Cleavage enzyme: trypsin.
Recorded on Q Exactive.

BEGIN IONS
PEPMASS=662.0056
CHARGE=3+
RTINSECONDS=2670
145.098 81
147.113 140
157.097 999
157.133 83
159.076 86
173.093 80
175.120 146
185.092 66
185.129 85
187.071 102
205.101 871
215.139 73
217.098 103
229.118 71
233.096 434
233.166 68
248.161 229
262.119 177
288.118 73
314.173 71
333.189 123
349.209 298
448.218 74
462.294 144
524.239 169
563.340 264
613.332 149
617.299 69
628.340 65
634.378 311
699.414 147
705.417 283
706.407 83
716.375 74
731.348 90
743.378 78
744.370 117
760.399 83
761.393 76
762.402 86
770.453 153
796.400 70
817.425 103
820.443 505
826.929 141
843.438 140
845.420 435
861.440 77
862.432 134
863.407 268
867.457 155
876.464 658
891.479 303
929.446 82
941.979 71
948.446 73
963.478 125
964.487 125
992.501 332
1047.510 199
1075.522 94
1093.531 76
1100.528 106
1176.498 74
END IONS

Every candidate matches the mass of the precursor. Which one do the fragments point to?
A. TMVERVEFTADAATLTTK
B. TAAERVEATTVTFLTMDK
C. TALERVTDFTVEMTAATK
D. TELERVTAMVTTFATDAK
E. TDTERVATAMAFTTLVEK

TMVERVEFTADAATLTTK, listed as A.

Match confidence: 99%
Ion assignments: 147.113 y1 | 248.161 y2 | 349.209 y3 | 462.294 y4 | 563.340 y5 | 634.378 y6 | 705.417 y7 | 820.443 y8 | 891.479 y9 | 762.402 y14^2 | 826.929 y15^2 | 876.464 y16^2 | 941.979 y17^2 | 233.096 b2 | 716.375 b6 | 845.420 b7 | 1093.531 b9 | 867.457 y16-H2O^2 | 1075.522 b9-H2O | 205.101 a2 | 817.425 a7 | 145.098 internal TA-CO | 159.076 internal AD-CO | 173.093 internal TA | 187.071 internal AD | 215.139 internal TL | 229.118 internal VE | 288.118 internal TAD